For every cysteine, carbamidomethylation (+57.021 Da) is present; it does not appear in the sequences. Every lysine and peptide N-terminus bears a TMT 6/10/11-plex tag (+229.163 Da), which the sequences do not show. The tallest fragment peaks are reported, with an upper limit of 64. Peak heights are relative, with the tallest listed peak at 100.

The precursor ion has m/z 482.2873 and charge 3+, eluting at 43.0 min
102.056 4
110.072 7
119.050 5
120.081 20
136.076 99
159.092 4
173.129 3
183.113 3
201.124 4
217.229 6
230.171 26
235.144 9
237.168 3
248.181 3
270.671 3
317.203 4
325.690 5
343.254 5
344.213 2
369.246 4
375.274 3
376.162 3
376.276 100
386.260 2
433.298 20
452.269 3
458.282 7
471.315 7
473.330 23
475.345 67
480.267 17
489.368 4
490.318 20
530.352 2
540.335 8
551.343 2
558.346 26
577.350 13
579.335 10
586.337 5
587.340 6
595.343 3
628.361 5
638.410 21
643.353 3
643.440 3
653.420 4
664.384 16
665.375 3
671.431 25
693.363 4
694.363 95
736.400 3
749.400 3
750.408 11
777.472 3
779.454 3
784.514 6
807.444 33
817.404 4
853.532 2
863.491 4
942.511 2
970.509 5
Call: SYVDLYVK (secure)
Modified residues: only the fixed ones | Molecular formula: C63[13C]8H111N11[15N]2O18 | Theoretical neutral mass: 1443.8379 Da | Matched intensity: 59% | Backbone bonds with an ion: 7 of 7 | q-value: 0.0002 | Precursor neutral mass: 1443.840 Da
Ions assigned: imm Y (136.08) | tag ion (230.17) | b1 (317.20) | y1 (376.28) | a2 (452.27) | y2 (475.35) | b2 (480.27) | a3 (551.34) | b3 (579.34) | y3 (638.41) | b4 (694.36) | a5 (779.45) | b5 (807.44) | a6 (942.51) | b6 (970.51)

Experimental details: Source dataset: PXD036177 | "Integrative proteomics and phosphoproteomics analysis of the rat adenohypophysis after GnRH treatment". The sample originates from Rattus norvegicus. Sample details: material: adenohypophysis; multiplexed conditions: negative control and GnRH (gonadorelin) treated. The protease here was trypsin. Fragmentation was carried out by HCD, with Q Exactive HF as the instrument.